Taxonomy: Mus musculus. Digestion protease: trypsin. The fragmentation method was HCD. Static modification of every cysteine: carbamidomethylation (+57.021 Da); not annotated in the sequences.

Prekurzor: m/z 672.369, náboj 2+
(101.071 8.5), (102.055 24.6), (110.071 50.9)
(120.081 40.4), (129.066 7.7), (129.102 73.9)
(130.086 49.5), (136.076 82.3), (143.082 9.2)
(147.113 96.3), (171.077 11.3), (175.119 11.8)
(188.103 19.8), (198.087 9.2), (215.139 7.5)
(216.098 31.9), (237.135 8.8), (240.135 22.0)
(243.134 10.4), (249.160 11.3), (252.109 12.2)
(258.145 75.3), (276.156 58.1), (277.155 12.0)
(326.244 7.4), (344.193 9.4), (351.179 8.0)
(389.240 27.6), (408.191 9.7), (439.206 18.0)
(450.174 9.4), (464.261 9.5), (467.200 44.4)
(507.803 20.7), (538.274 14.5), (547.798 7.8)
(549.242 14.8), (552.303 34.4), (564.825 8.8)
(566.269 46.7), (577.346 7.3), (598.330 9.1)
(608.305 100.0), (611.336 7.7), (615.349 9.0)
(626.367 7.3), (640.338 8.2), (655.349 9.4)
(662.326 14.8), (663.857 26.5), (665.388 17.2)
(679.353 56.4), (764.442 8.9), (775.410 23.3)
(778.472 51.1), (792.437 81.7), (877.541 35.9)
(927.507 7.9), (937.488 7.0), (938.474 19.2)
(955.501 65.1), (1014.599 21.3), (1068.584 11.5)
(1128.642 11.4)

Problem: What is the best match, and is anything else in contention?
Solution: NTNHVLIYIEK
Conf.: 99%
Lower-ranked matches: n/a

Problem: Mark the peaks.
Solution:
102.055  immonium E
110.071  immonium H
129.102  y1-H2O
130.086  y1-NH3
136.076  immonium Y
147.113  y1
188.103  a2
198.087  b2-H2O
215.139  int(IE-CO)
216.098  b2
237.135  int(HV)
243.134  int(IE)
249.160  int(IY-CO)
252.109  int(NH)
258.145  y2-H2O
276.156  y2
277.155  int(IY)
326.244  int(VLI)
351.179  int(NHV)
389.240  y3
439.206  a4
450.174  b4-NH3
464.261  int(NHVL)
467.200  b4
507.803  y8^2+
538.274  a5
549.242  b5-NH3
552.303  y4
564.825  y9^2+
566.269  b5
615.349  y10^2+
662.326  b6-NH3
663.857  prec-NH3^2+
665.388  y5
679.353  b6
764.442  a7
775.410  b7-NH3
778.472  y6
792.437  b7
877.541  y7
927.507  a8
937.488  b8-H2O
938.474  b8-NH3
955.501  b8
1014.599  y8
1068.584  b9
1128.642  y9

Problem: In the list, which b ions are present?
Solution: b2, b4, b5, b6, b7, b8 and b9.

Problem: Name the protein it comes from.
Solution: Pregnancy zone protein (Pzp, Q61838), residues 1430 to 1440.

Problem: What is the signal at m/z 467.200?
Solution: m/z 467.200 corresponds to b4, i.e. the first 4 residues (NTNH), charge 1+.